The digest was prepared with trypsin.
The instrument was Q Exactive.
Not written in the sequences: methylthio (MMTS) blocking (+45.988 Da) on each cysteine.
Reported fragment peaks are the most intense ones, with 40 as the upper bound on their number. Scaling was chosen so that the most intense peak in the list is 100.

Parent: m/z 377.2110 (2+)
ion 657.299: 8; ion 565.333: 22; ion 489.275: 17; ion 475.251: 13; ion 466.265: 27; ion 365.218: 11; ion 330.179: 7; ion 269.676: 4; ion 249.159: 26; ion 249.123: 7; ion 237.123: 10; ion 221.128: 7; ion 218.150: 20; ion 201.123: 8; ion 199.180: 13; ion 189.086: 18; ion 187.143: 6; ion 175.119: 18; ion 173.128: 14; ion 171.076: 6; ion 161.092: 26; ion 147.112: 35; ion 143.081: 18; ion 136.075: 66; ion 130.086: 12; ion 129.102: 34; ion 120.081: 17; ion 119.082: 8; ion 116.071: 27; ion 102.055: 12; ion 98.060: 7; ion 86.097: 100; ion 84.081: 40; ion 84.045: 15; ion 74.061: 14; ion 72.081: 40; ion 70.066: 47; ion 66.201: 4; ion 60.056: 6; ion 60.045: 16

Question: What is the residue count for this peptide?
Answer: The peptide is 7 residues long.

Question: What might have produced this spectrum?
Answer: {"STVTFAK": "confident, 99%"}

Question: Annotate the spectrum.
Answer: [(147.11, "y1"), (218.15, "y2"), (365.22, "y3"), (466.27, "y4"), (565.33, "y5"), (189.09, "b2"), (129.10, "y1-H2O"), (130.09, "y1-NH3"), (201.12, "y2-NH3"), (171.08, "b2-H2O"), (60.05, "a1"), (161.09, "a2"), (72.08, "imm(V)"), (74.06, "imm(T)"), (84.08, "imm(K-NH3)"), (120.08, "imm(F)")]

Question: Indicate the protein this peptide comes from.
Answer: Transcriptional regulatory protein SIN3 (SIN3, P22579), residues 1176 to 1182.

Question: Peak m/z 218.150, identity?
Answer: The peak at m/z 218.150 is y2: the last 2 residues (AK), charge 1+.

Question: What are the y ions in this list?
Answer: y1, y2, y3, y4 and y5.